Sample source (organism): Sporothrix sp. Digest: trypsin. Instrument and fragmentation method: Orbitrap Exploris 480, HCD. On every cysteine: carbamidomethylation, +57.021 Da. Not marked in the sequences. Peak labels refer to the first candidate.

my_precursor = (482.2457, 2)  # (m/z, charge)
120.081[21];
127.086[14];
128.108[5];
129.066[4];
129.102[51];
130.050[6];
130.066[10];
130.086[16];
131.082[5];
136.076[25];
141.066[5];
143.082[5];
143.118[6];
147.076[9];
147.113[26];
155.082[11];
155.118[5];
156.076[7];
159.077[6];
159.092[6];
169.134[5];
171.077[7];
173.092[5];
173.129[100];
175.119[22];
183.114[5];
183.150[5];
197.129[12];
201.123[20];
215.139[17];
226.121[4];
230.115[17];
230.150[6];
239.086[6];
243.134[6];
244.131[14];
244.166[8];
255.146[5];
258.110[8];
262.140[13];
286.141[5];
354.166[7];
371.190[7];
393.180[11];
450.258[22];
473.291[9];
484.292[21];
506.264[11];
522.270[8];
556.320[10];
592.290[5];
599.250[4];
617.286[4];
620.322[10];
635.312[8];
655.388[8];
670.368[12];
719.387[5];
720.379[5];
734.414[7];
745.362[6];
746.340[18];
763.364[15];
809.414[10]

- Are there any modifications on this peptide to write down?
  No, none to report.

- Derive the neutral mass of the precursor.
  From (m/z − 1.00728) × 2 we get 962.477 Da.

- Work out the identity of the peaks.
  a_2	173.129
y_1-18	129.102
y_1	147.113
b_2	201.123
y_6-17	746.340
y_1-17	130.086
y_6	763.364
y_2-18	244.131
y_2	262.140
y_3	393.180
y_4	506.264
y_5	635.312
int QEL	371.190
y_6-18	745.362
b_2-18	183.114

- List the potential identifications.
  * TVQELMDK (secure, 99%)

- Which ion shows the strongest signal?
  The ion at m/z 173.129 is a_2, corresponding to the first 2 residues (TV), charge 1+, minus CO.

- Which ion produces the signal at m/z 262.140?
  The peak at m/z 262.140 belongs to y_2, i.e. the last 2 residues (DK), charge 1+.